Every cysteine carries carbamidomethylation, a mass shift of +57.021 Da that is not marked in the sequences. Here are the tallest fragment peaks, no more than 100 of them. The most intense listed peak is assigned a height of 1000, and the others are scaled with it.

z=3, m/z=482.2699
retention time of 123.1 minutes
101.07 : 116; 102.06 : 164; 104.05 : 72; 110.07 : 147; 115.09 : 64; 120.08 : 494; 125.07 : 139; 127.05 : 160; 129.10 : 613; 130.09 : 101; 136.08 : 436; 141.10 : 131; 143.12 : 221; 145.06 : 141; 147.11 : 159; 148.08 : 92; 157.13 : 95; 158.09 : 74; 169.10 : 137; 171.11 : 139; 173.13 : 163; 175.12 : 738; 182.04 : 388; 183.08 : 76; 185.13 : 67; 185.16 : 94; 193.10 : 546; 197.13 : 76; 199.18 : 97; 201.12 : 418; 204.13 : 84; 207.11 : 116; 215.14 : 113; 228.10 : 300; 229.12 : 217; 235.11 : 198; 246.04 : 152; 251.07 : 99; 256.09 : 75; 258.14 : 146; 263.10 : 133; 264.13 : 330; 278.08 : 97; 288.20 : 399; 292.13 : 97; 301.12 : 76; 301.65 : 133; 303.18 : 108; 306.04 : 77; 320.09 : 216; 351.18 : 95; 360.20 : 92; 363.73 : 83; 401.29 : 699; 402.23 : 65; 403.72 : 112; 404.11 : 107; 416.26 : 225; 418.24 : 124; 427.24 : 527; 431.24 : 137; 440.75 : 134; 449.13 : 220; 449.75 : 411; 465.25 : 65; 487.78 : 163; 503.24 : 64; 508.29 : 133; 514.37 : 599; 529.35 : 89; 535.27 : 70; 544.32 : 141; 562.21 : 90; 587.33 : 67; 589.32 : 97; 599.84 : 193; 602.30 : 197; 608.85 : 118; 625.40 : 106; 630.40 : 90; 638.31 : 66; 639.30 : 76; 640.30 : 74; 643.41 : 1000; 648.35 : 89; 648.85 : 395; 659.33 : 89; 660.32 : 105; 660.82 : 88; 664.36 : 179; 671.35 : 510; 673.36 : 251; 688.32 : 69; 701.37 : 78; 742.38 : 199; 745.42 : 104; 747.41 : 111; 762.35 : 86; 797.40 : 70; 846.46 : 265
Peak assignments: {"175.12": "y_1", "303.18": "y_2", "416.26": "y_3", "529.35": "y_4", "630.40": "y_5", "745.42": "y_6", "846.46": "y_7", "487.78": "y_8++", "544.32": "y_9++", "608.85": "y_10++", "673.36": "y_11++", "229.12": "b_2", "158.09": "y_1-NH3", "599.84": "y_10-H2O++", "664.36": "y_11-H2O++", "797.40": "b_7-H2O", "201.12": "a_2", "101.07": "imm. Q", "102.06": "imm. E"}
Proposed sequence: VEELKTDTLLQR (99%)
PTMs: none
Chemical formula: C62H109N17O22
Share of listed intensity explained: 20%
Cleavages seen: 11 of 11
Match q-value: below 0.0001
Measured neutral mass: 1443.788 Da

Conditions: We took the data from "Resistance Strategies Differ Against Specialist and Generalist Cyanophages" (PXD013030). Experimental condition: organism: Synechococcus; treatment: cyanophage infection. Protease: trypsin. For these measurements the instrument was Q Exactive and fragmentation was done by HCD.